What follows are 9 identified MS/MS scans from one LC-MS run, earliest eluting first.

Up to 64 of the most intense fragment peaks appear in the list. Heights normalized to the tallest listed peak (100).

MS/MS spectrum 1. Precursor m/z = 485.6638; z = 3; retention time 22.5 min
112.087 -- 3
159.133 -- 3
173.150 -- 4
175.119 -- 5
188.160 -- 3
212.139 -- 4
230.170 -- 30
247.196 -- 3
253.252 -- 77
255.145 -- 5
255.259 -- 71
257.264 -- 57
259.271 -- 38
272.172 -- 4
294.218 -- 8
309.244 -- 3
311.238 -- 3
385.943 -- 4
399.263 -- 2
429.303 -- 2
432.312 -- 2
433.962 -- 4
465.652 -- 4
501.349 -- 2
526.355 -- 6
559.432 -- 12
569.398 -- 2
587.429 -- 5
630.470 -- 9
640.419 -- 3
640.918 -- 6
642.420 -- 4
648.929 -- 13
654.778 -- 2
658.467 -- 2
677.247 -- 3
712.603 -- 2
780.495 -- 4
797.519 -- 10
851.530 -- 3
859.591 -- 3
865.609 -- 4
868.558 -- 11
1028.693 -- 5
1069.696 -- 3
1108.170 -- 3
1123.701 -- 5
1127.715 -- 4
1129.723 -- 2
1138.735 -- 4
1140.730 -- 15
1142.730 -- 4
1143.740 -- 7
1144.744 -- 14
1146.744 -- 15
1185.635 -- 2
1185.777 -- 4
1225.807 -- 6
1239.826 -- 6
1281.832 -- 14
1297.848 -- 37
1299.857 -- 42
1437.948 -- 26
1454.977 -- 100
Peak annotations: immonium R-NH3 (112.087), y1+ (175.119), whole tag (230.170), y2-NH3+ (255.145), y2+ (272.172), b1++ (294.218), y5++ (399.263), a1+ (559.432), b1+ (587.429), a2+ (630.470), b2+ (658.467), y5-NH3+ (780.495), y5+ (797.519), y6-NH3+ (851.530), y6+ (868.558), parent+ (1454.977)
Rank 1: (tmt)-K(tmt)APAK(tmt)PR
Confidence: fairly high, 90%
Molecular formula: C58[13C]12H122N15[15N]3O14 | Order not shown by the fragments: P3-K5

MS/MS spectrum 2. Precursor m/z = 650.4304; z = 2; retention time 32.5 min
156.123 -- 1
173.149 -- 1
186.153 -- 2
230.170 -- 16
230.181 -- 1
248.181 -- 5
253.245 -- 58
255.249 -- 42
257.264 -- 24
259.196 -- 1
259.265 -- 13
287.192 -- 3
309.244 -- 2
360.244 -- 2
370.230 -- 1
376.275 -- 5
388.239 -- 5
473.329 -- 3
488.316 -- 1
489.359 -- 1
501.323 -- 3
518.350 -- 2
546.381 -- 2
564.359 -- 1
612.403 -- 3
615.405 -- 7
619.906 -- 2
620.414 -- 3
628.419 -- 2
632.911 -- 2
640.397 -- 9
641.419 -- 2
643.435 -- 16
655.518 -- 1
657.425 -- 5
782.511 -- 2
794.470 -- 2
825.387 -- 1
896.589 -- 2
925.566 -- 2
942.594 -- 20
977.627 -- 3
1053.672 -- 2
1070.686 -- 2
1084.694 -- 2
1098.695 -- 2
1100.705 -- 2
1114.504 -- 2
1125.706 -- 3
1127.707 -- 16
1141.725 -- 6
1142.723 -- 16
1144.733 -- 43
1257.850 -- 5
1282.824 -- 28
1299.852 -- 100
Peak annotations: whole tag (230.170), a1+ (259.196), b1+ (287.192), a2+ (360.244), b2-H2O+ (370.230), y1+ (376.275), b2+ (388.239), a3+ (473.329), y2+ (489.359), b3+ (501.323), y3+ (546.381), b4-NH3+ (640.397), parent-H2O++ (641.419), y4+ (643.435), b4+ (657.425), y5-NH3+ (782.511), b6-NH3+ (794.470), parent+ (1299.852)
Rank 1: (tmt)-GTIRPGLK(tmt)
Confidence: fairly high, 90%
Molecular formula: C53[13C]8H108N14[15N]2O14 | Order not shown by the fragments: none

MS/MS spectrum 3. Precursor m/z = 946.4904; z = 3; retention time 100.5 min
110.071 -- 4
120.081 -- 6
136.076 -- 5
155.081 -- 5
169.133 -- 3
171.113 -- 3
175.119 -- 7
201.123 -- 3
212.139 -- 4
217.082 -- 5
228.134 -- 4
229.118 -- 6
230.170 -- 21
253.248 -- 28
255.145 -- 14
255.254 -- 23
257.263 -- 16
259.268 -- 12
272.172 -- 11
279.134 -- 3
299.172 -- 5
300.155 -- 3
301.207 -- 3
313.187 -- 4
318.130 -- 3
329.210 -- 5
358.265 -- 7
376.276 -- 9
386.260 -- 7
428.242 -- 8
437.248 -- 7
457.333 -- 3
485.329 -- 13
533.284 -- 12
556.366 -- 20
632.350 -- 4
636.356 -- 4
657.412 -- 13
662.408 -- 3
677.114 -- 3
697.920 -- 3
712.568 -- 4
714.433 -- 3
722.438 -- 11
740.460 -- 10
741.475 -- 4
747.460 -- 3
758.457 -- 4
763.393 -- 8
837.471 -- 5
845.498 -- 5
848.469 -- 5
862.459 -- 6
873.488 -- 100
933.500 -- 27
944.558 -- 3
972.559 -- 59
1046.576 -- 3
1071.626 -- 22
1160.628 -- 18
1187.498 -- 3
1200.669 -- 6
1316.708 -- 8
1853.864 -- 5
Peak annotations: immonium F (120.081), int. VA (171.113), y1+ (175.119), int. VE-CO (201.123), int. TD (217.082), int. NI (228.134), int. VE (229.118), whole tag (230.170), y2-NH3+ (255.145), y2+ (272.172), int. NIA (299.172), int. VEA (300.155), int. TTD (318.130), a2+ (358.265), b2+ (386.260), a3+ (457.333), b3+ (485.329), y5+ (533.284), b4+ (556.366), y6+ (632.350), b5+ (657.412), b6+ (758.457), y7+ (763.393), a7+ (845.498), y8+ (862.459), b7+ (873.488), y9+ (933.500), a8+ (944.558), b8+ (972.559), y10+ (1046.576), b9+ (1071.626), y11+ (1160.628), b10+ (1200.669), y13+ (1316.708)
Rank 1: [+229.1629]-GVVATTDVVEAC[+45.9877]TGVNIAVMVGGFPR
Confidence: fairly high, 90%

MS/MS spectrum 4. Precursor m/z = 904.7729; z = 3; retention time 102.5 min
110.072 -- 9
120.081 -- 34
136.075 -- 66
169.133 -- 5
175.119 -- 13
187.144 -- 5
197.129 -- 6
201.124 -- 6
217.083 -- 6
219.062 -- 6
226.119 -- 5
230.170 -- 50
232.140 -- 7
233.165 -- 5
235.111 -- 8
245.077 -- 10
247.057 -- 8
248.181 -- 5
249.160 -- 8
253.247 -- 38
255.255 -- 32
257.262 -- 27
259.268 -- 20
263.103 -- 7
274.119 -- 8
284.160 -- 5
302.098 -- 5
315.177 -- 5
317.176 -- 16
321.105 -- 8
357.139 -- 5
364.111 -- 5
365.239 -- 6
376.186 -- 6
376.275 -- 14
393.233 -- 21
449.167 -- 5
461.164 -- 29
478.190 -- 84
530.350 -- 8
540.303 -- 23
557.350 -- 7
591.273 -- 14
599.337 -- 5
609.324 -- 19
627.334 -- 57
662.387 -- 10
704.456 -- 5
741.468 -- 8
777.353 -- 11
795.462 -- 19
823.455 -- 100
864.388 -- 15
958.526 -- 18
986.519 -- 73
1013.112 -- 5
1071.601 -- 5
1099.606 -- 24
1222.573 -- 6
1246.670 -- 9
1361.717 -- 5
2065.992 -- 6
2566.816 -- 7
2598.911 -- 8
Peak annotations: immonium F (120.081), immonium Y (136.075), int. PV-CO (169.133), y1+ (175.119), int. PV (197.129), int. IS (201.124), int. DE-CO (217.083), int. PC[+45.9877]-CO (219.062), whole tag (230.170), y2+ (232.140), int. DE (245.077), int. PC[+45.9877] (247.057), int. FD (263.103), int. SW (274.119), int. SPV (284.160), int. DEG (302.098), y3-NH3+ (364.111), a1+ (365.239), int. LFD (376.186), b1+ (393.233), int. FDEG (449.167), y4-NH3+ (461.164), y4+ (478.190), b2+ (540.303), y5+ (591.273), a3+ (599.337), b3-H2O+ (609.324), b3+ (627.334), y6+ (777.353), a5+ (795.462), b5+ (823.455), y7+ (864.388), a6+ (958.526), b6+ (986.519), a7+ (1071.601), b7+ (1099.606), y11+ (1222.573), b8+ (1246.670)
Rank 1: [+229.1629]-YFSPVYLFDEGSTISWIPC[+45.9877]GR
Confidence: fairly high, 90%

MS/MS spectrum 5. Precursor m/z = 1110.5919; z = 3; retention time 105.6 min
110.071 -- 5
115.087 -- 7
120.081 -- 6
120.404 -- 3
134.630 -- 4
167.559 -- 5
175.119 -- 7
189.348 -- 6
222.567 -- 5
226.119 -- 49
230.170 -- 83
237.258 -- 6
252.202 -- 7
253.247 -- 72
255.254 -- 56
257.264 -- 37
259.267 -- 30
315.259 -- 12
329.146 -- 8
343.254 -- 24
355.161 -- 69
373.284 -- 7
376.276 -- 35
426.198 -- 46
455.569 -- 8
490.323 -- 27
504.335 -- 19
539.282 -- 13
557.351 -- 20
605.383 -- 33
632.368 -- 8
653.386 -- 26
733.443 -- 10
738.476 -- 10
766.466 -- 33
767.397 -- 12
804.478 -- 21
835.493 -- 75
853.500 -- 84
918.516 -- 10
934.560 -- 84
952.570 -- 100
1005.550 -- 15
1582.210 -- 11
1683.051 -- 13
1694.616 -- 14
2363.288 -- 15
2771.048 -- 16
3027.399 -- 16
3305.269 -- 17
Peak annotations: immonium F (120.081), int. PQ (226.119), whole tag (230.170), a1+ (315.259), int. QEA (329.146), b1+ (343.254), int. PQE (355.161), y1+ (376.276), int. PQEA (426.198), b2+ (490.323), y2+ (504.335), int. PQEAL (539.282), y3+ (605.383), b3+ (653.386), y4+ (733.443), a4+ (738.476), b4+ (766.466), y5+ (804.478), b5-H2O+ (835.493), b5+ (853.500), y6+ (918.516), b6-H2O+ (934.560), b6+ (952.570), y7+ (1005.550)
Rank 1: [+229.1629]-IFYLSVPQEALLDVSSC[+45.9877]LASNAQTQK[+229.1629]
Confidence: fairly high, 90%
Source protein: Glucose-6-phosphate 1-dehydrogenase (KIW84_030686, A0A9D5AZA6) | Organism: Pisum sativum

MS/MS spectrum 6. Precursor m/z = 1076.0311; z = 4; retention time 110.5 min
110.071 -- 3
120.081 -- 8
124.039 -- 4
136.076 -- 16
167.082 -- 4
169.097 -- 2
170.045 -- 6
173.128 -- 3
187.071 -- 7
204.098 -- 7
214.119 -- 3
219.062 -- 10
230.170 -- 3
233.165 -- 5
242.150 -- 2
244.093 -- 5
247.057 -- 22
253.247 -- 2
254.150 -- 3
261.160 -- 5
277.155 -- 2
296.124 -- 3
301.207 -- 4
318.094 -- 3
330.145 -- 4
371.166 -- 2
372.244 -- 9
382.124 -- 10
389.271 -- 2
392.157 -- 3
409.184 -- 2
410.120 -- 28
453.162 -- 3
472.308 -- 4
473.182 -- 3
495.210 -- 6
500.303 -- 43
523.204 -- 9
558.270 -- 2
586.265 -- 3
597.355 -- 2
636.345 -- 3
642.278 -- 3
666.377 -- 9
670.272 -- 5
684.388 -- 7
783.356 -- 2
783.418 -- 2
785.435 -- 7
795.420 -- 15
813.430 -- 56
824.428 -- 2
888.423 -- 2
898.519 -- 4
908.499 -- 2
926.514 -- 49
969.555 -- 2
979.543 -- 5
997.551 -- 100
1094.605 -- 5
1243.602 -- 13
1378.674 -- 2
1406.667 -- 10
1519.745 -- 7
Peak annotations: immonium H (110.071), immonium F (120.081), immonium Y (136.076), int. AP (169.097), y2-NH3+ (187.071), y2+ (204.098), int. VN (214.119), int. PC[+45.9877]-CO (219.062), whole tag (230.170), int. LF-CO (233.165), int. LQ (242.150), int. QD (244.093), int. PC[+45.9877] (247.057), int. LF (261.160), int. YL (277.155), b1+ (301.207), int. APC[+45.9877] (318.094), b2+ (372.244), int. PC[+45.9877]Y (410.120), int. DSSY (453.162), a3+ (472.308), int. PNGGM[+15.9949] (473.182), b3+ (500.303), int. PC[+45.9877]YL (523.204), int. PNGGM[+15.9949]I (586.265), b4+ (597.355), b5-H2O+ (666.377), int. PC[+45.9877]YLF (670.272), b5+ (684.388), int. PC[+45.9877]YLFL (783.356), a6+ (785.435), b6-H2O+ (795.420), b6+ (813.430), y9-CH4SO+ (824.428), y9+ (888.423), a7+ (898.519), b7-H2O+ (908.499), b7+ (926.514), a8+ (969.555), b8-H2O+ (979.543), b8+ (997.551), b9+ (1094.605), b10+ (1243.602), a11+ (1378.674), b11+ (1406.667), b12+ (1519.745)
Rank 1: [+229.1629]-AAQPSEIAPC[+45.9877]YLFLASLQDSSYFTGQVLHPNGGM[+15.9949]IVNA
Confidence: fairly high, 90%
Source protein: NADPH-dependent aldehyde reductase 1 (KIW84_040221, A0A9D4X4R2) | Organism: Pisum sativum

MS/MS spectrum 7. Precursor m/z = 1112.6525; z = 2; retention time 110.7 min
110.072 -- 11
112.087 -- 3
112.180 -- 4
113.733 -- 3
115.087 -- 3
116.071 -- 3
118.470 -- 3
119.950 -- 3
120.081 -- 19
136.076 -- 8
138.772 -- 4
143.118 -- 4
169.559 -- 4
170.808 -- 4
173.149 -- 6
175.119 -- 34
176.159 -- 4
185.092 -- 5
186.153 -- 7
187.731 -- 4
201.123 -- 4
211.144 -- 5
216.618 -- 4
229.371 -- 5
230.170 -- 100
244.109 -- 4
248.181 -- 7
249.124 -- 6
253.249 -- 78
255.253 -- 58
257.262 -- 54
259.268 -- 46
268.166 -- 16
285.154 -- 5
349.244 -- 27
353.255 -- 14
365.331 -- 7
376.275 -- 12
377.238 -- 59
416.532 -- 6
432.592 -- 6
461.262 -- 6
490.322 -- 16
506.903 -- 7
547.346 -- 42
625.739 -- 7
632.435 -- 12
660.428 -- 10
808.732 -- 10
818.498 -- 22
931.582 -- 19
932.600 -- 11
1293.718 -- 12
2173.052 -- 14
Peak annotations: immonium R-NH3 (112.087), immonium F (120.081), immonium Y (136.076), y1+ (175.119), whole tag (230.170), int. GLP (268.166), a1+ (349.244), b1+ (377.238), b2+ (490.322), b3+ (547.346), a4+ (632.435), b4+ (660.428), b6+ (818.498), b7+ (931.582), y11+ (1293.718)
Rank 1: (tmt)-FIGITGLPLGIFTYVLDR
Confidence: fairly high, 90%
Molecular formula: C105[13C]4H171N22[15N]O26 | Source protein: NADP-dependent oxidoreductase domain-containing protein (KIW84_072694, A0A9D4ZWC9) | Organism: Pisum sativum | Order not shown by the fragments: T5-G6, P8-D17

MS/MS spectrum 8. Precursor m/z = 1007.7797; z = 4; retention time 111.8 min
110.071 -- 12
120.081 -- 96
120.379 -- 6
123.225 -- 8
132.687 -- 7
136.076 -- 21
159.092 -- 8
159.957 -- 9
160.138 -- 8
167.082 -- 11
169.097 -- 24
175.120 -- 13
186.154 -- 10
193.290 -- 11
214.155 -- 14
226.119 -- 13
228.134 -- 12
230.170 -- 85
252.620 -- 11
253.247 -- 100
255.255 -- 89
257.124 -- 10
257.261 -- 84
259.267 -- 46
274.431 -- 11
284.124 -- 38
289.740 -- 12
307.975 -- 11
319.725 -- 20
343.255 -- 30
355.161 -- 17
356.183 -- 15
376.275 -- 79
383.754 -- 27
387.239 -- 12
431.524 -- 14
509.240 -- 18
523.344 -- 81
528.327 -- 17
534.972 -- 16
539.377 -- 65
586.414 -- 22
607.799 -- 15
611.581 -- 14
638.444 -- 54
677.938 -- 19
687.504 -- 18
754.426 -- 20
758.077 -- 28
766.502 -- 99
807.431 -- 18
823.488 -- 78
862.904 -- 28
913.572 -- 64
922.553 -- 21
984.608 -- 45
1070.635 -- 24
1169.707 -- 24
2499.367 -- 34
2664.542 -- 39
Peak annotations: immonium F (120.081), int. GVA (228.134), whole tag (230.170), int. AAGG (257.124), int. PAD (284.124), b1+ (343.255), int. PADA (355.161), y1+ (376.275), y2+ (523.344), b3+ (539.377), b4+ (638.444), b5+ (766.502), y6+ (823.488), b6+ (913.572), y7+ (922.553), b7+ (984.608)
Rank 1: [+229.1629]-LPVVQFAAGGVATPADAALMMQLGC[+45.9877]DGVFVGSGVFK[+229.1629]
Confidence: fairly high, 90%
Source protein: Pyridoxal 5'-phosphate synthase subunit PDX1.3 (KIW84_015197, A0A9D5BPZ4) | Organism: Pisum sativum

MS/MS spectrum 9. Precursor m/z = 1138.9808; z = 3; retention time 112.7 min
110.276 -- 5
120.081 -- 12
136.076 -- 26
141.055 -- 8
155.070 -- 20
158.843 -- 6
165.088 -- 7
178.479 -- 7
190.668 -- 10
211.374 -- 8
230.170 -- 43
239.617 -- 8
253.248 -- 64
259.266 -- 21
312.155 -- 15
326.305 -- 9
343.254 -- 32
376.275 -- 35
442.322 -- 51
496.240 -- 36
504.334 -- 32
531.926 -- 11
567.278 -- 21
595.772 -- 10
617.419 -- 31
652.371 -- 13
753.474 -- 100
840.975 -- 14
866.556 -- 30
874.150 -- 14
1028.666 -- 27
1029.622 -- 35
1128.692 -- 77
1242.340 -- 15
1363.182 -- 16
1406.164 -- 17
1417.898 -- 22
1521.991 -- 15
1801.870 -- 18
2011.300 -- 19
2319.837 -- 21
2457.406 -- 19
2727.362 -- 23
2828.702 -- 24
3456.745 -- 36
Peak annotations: immonium Y (136.076), whole tag (230.170), int. PVD (312.155), b1+ (343.254), y1+ (376.275), b2+ (442.322), int. PPTAE (496.240), y2+ (504.334), int. PPTAEA (567.278), y3+ (617.419), b5+ (753.474), b6+ (866.556), y7+ (1028.666), b7+ (1029.622), b8+ (1128.692), y10+ (1417.898)
Rank 1: [+229.1629]-IVPVDIYVPGC[+45.9877]PPTAEALLYGLLQLQK[+229.1629]
Confidence: fairly high, 90%
Source protein: NADH:ubiquinone oxidoreductase-like 20kDa subunit domain-containing protein (KIW84_051285, A0A9D4WLS1) | Organism: Pisum sativum

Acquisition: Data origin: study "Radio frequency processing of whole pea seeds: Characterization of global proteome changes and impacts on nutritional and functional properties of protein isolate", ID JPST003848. The sample is from Lathyrus oleraceus subsp. oleraceus. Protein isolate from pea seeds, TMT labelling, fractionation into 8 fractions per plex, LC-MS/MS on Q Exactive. Sample details: material: seed protein isolate. The peptides come from proteins digested with trypsin. Measurements were performed with Q Exactive as the instrument.